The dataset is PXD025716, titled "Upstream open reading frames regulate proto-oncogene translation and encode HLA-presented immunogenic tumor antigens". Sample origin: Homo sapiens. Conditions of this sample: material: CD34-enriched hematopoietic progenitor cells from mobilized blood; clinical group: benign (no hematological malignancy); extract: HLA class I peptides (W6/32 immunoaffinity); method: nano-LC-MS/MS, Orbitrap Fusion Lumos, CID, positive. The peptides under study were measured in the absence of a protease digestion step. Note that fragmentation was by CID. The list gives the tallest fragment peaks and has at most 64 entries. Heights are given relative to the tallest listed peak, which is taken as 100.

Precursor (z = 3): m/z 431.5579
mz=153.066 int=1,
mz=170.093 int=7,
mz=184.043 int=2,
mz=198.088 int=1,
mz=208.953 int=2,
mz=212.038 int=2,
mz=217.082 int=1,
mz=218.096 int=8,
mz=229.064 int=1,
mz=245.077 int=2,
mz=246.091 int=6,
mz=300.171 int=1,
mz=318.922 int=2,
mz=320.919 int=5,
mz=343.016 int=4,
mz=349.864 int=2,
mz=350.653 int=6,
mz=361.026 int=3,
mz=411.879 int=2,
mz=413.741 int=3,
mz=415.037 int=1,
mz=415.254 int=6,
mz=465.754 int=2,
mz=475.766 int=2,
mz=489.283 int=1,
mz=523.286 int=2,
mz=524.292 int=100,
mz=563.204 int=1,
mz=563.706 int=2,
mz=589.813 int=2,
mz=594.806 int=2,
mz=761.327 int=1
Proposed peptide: NMPWFKGWKV 0.90
Modified residues: none | Elemental formula: C64H89N15O12S | Calculated mass: 1291.6536 Da | Share of listed intensity explained: 66% | Bond coverage: 4 of 9 | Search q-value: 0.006 | Measured neutral mass: 1291.652 Da
Assignments: 218.096 = a2, 229.064 = b2-NH3, 246.091 = b2, 349.864 = y8+++, 475.766 = y7++, 489.283 = y4, 524.292 = y8++, 589.813 = y9++